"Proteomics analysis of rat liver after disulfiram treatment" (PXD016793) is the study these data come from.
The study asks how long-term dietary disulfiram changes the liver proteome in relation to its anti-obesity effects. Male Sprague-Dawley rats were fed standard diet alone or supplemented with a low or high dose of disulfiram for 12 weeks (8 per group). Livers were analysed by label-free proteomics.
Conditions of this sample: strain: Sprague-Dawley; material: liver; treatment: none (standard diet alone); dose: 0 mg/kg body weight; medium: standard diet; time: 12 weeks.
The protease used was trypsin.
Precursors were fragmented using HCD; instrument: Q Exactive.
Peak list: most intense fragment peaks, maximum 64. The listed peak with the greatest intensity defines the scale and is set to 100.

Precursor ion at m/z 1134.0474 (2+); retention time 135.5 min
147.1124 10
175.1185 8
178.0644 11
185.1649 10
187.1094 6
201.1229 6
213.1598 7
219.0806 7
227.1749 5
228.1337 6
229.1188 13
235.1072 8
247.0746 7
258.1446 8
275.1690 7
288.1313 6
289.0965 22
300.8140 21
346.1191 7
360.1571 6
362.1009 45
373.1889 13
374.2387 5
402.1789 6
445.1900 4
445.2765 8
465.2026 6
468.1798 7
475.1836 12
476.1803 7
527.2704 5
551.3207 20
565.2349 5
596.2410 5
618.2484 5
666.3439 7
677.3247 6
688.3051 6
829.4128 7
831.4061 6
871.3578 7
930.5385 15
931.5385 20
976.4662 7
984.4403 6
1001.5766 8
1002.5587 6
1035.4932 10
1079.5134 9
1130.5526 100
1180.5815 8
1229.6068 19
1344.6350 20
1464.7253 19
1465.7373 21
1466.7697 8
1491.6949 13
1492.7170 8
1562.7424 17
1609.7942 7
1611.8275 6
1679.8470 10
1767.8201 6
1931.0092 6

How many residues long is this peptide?
Peptide length = 20 residues.

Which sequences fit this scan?
VLC[+57.0215]QGFAFDVPGFYDSGFLK
Match probability: 0.99
Could also be: -

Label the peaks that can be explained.
147.1124 -> y(1), 551.3207 -> y(5), 666.3439 -> y(6), 829.4128 -> y(7), 976.4662 -> y(8), 1130.5526 -> y(10), 1229.6068 -> y(11), 1344.6350 -> y(12), 1491.6949 -> y(13), 1562.7424 -> y(14), 213.1598 -> b(2), 373.1889 -> b(3), 688.3051 -> b(6)-NH3, 185.1649 -> a(2), 346.1191 -> int C[+57.0215]QG, 402.1789 -> int LC[+57.0215]Q
Another precursor seems to contribute: DMDLIDVNEAFAPQFLAVQK (2+), giving 247.0746 -> b(2), 275.1690 -> y(2), 362.1009 -> b(3), 374.2387 -> y(3), 445.2765 -> y(4), 475.1836 -> b(4), 930.5385 -> y(8), 1001.5766 -> y(9)